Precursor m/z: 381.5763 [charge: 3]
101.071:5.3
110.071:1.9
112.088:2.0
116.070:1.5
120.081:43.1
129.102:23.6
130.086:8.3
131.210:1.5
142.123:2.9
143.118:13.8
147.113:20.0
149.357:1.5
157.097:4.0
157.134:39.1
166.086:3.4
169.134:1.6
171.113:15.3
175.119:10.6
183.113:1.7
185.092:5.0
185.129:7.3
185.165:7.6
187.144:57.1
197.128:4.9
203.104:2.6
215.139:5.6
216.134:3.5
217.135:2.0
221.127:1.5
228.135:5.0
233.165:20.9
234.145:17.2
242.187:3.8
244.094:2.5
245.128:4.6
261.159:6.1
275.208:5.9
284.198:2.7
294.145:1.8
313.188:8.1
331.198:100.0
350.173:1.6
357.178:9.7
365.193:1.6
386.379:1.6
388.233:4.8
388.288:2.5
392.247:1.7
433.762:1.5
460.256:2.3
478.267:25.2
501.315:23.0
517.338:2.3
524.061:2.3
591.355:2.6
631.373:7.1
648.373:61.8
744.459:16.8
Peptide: ALTILNELKK (secure, 99%)
Molecular formula: C52H95N13O15 | Calculated monoisotopic mass: 1141.7071 Da | Error: +0.0 ppm | Share of listed intensity explained: 21% | Bond coverage: 7 of 9 | Protein match: Putative adenine deaminase YerA (yerA, O34909) | Position in protein: 127-136 | Organism: Bacillus subtilis | Precursor neutral mass: 1141.707 Da | Residues the ladder does not order: A1-L2, T3-I4
Ion assignments:
101.071:5.3 = ?
110.071:1.9 = ?
112.088:2.0 = ?
116.070:1.5 = ?
120.081:43.1 = ?
129.102:23.6 = y1-H2O
130.086:8.3 = y1-NH3
131.210:1.5 = ?
142.123:2.9 = ?
143.118:13.8 = ?
147.113:20.0 = y1
149.357:1.5 = ?
157.097:4.0 = ?
157.134:39.1 = a2
166.086:3.4 = ?
169.134:1.6 = ?
171.113:15.3 = ?
175.119:10.6 = ?
183.113:1.7 = ?
185.092:5.0 = ?
185.129:7.3 = b2
185.165:7.6 = ?
187.144:57.1 = ?
197.128:4.9 = ?
203.104:2.6 = ?
215.139:5.6 = ?
216.134:3.5 = ?
217.135:2.0 = ?
221.127:1.5 = ?
228.135:5.0 = ?
233.165:20.9 = ?
234.145:17.2 = ?
242.187:3.8 = ?
244.094:2.5 = ?
245.128:4.6 = ?
261.159:6.1 = ?
275.208:5.9 = y2
284.198:2.7 = ?
294.145:1.8 = ?
313.188:8.1 = ?
331.198:100.0 = ?
350.173:1.6 = ?
357.178:9.7 = ?
365.193:1.6 = ?
386.379:1.6 = ?
388.233:4.8 = ?
388.288:2.5 = y3
392.247:1.7 = ?
433.762:1.5 = ?
460.256:2.3 = ?
478.267:25.2 = ?
501.315:23.0 = ?
517.338:2.3 = y4
524.061:2.3 = ?
591.355:2.6 = ?
631.373:7.1 = y5
648.373:61.8 = ?
744.459:16.8 = y6

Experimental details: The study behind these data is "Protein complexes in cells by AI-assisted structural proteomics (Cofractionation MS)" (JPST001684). Sample origin: Bacillus subtilis subsp. subtilis str. 168. Sample details: strain: 168. The peptides come from proteins digested with trypsin. Instrument for these spectra: Q Exactive.